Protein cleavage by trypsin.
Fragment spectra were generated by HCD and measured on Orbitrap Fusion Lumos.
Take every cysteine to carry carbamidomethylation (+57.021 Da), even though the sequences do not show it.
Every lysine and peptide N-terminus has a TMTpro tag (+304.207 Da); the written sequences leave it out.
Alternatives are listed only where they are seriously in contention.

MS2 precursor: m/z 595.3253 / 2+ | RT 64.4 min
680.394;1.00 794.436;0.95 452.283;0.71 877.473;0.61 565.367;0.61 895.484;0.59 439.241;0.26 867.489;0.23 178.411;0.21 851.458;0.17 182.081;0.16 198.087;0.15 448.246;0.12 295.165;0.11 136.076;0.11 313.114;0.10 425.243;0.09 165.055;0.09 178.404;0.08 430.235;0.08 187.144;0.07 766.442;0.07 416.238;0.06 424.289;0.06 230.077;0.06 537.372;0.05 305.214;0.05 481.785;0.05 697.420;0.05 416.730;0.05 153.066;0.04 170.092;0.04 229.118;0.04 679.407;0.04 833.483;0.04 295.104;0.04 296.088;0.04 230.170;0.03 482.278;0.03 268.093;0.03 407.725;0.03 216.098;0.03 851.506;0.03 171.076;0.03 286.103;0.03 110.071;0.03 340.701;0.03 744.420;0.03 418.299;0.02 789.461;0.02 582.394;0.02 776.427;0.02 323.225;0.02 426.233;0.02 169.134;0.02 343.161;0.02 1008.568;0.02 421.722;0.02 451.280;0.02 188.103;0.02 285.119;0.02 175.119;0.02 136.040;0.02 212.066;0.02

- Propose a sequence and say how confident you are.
  * FIDNTLY (99%)

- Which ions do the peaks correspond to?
  182.08 = y1+, 295.17 = y2+, 452.28 = b1+, 565.37 = b2+, 680.39 = b3+, 794.44 = b4+, 895.48 = b5+, 1008.57 = b6+, 776.43 = b4-H2O+, 877.47 = b5-H2O+, 424.29 = a1+, 537.37 = a2+, 766.44 = a4+, 867.49 = a5+, 188.10 = int NT-CO, 198.09 = int NT-H2O, 216.10 = int NT, 229.12 = int ID, 230.08 = int DN, 343.16 = int IDN, 136.08 = Y immonium, 305.21 = tag ion

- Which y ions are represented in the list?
  y1 and y2.

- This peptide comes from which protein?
  Interleukin-18 (IL18, Q14116), residues 18 to 24.

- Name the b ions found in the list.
  b1, b2, b3, b4, b5 and b6.

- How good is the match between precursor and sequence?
  That is an error of +0.8 ppm, since the calculated m/z is 595.3248.